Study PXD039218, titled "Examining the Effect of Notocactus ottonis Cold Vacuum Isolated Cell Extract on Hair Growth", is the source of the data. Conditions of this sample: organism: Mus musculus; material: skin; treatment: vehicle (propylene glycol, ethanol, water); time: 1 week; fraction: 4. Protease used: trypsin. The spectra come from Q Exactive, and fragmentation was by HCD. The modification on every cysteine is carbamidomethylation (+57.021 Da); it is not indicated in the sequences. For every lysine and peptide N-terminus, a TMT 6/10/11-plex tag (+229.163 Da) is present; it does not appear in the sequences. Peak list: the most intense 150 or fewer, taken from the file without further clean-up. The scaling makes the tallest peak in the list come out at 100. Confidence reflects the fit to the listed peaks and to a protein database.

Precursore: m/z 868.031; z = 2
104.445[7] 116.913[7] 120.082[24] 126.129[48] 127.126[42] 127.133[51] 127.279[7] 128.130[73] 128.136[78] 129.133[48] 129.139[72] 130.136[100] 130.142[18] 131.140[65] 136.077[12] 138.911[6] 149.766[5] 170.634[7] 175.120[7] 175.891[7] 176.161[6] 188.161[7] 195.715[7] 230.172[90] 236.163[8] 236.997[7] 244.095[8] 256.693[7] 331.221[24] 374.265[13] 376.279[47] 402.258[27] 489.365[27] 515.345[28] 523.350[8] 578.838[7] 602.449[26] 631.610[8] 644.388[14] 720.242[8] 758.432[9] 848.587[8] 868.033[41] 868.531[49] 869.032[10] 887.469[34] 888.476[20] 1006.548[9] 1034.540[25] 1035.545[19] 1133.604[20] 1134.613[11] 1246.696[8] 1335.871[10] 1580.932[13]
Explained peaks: y1 376.28; y2 489.37; y3 602.45; y5 848.59; b1 331.22; b2 402.26; b3 515.35; b4 644.39; b5 758.43; b6 887.47; b7 1034.54; b8 1133.60; b9 1246.70; a2 374.27; a7 1006.55; prec++ 868.03; EN internal 244.10; Imm-F 120.08; cleaved tag 230.17; reporter ion 126.13; reporter ion 127.13; reporter ion 127.13; reporter ion 128.13; reporter ion 128.14; reporter ion 129.13; reporter ion 129.14; reporter ion 130.14; reporter ion 130.14; reporter ion 131.14; prec++ isotope 868.53; prec++ 2nd isotope 869.03; b6 isotope 888.48; b7 isotope 1035.55; b8 isotope 1134.61
First choice: TALENEFVLLK
Certainty: near certain
Alternative assignments: nothing close
Mods: only the fixed ones | Molecular formula: C75[13C]8H137N15[15N]2O22 | Calculated mass: 1734.0333 Da | Cleavages seen: 10 of 10 | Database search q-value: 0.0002 | Neutral mass: 1734.047 Da | Order not shown by the fragments: none